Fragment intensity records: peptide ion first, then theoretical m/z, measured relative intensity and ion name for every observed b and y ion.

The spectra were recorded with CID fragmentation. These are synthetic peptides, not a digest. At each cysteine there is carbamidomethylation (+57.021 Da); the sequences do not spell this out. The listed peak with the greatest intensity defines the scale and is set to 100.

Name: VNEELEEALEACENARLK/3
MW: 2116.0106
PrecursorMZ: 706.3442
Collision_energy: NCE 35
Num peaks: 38
214.119 3 b2+
244.171 1 y4++
260.197 1 y2+
301.193 1 y5++
343.161 3 b3+
365.714 1 y6++
416.298 1 y3+
445.729 1 y7++
472.204 3 b4+
481.248 1 y8++
487.335 1 y4+
545.769 3 y9++
585.288 2 b5+
601.378 1 y5+
602.311 3 y10++
637.830 6 y11++
714.330 1 b6+
730.421 1 y6+
766.872 43 y13++
823.414 51 y14++
843.373 1 b7+
887.936 36 y15++
890.451 1 y7+
914.410 1 b8+
929.418 1 b16++
952.457 100 y16++
961.488 1 y8+
985.960 1 b17++
1009.478 26 y17++
1027.494 1 b9+
1090.531 1 y9+
1156.537 1 b10+
1203.615 1 y10+
1227.574 1 b11+
1274.652 1 y11+
1387.605 1 b12+
1403.695 1 y12+
1645.821 1 y14+

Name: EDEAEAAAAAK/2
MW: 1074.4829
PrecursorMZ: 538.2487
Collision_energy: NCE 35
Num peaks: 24
216.134 1 y5++
218.150 9 y2+
245.077 3 b2+
251.653 1 y6++
289.187 17 y3+
316.174 1 y7++
351.693 1 y8++
360.224 39 y4+
374.119 3 b3+
416.214 3 y9++
431.261 49 y5+
445.157 3 b4+
473.727 1 y10++
502.298 100 y6+
574.199 4 b5+
631.341 57 y7+
645.236 2 b6+
702.378 28 y8+
716.273 3 b7+
787.310 2 b8+
831.421 10 y9+
858.348 2 b9+
929.385 2 b10+
946.448 1 y10+

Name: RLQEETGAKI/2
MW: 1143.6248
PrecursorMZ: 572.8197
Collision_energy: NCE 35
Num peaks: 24
245.155 1 y5++
260.197 10 y2+
270.192 1 b2+
328.672 1 b5++
331.234 1 y3+
374.198 1 y7++
379.196 1 b6++
388.255 3 y4+
398.251 6 b3+
407.706 1 b7++
438.227 1 y8++
443.225 1 b8++
489.303 12 y5+
494.769 1 y9++
527.294 9 b4+
618.346 4 y6+
656.336 19 b5+
747.388 1 y7+
757.384 10 b6+
814.405 15 b7+
875.447 1 y8+
885.442 100 b8+
988.531 1 y9+
1013.537 6 b9+

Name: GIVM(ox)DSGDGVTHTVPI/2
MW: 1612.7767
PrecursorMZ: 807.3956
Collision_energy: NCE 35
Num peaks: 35
229.155 9 y2+
270.181 1 b3+
328.223 1 y3+
412.237 1 y8++
417.217 1 b4+
429.271 1 y4+
498.261 1 y10++
532.244 1 b5+
566.330 1 y5+
593.264 1 b12++
599.291 1 y12++
619.276 1 b6+
643.788 4 b13++
667.377 2 y6+
672.809 1 y13++
676.297 1 b7+
693.322 16 b14++
722.343 1 y14++
741.848 6 b15++
766.446 2 y7+
791.324 1 b8+
823.467 1 y8+
848.345 1 b9+
938.494 1 y9+
947.414 2 b10+
995.516 1 y10+
1048.462 1 b11+
1082.548 2 y11+
1185.521 1 b12+
1197.575 1 y12+
1286.568 1 b13+
1344.610 1 y13+
1385.637 100 b14+
1443.678 1 y14+
1556.762 1 y15+

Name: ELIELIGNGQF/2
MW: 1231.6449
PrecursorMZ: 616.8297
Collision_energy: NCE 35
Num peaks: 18
243.134 4 b2+
294.145 2 y2+
351.166 1 y3+
356.218 5 b3+
465.209 3 y4+
485.261 15 b4+
522.231 69 y5+
598.345 59 b5+
635.315 25 y6+
711.429 100 b6+
748.399 11 y7+
768.450 6 b7+
877.441 4 y8+
882.493 3 b8+
939.515 2 b9+
990.525 2 y9+
1067.573 9 b10+
1103.609 1 y10+

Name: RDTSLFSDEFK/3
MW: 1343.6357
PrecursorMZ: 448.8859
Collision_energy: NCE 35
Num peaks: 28
147.113 3 y1+
187.095 2 b3++
212.116 2 y3++
269.629 1 y4++
272.135 3 b2+
287.153 8 b5++
294.181 4 y2+
313.145 12 y5++
360.687 39 b6++
373.183 4 b3+
386.679 70 y6++
404.203 16 b7++
423.224 8 y3+
443.221 52 y7++
460.215 22 b4+
526.238 7 b9++
537.261 4 y9++
538.251 6 y4+
573.299 100 b5+
594.775 14 y10++
599.772 6 b10++
625.283 43 y5+
720.367 7 b6+
772.351 28 y6+
807.400 1 b7+
885.435 1 y7+
922.427 1 b8+
1051.469 1 b9+

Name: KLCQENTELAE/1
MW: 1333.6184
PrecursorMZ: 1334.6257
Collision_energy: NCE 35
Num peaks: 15
402.217 1 b3+
461.224 1 y4+
530.276 2 b4+
562.272 1 y5+
659.318 8 b5+
676.315 1 y6+
773.361 8 b6+
805.357 1 y7+
874.409 8 b7+
933.416 2 y8+
1003.451 35 b8+
1093.447 2 y9+
1116.535 68 b9+
1187.573 100 b10+
1206.531 2 y10+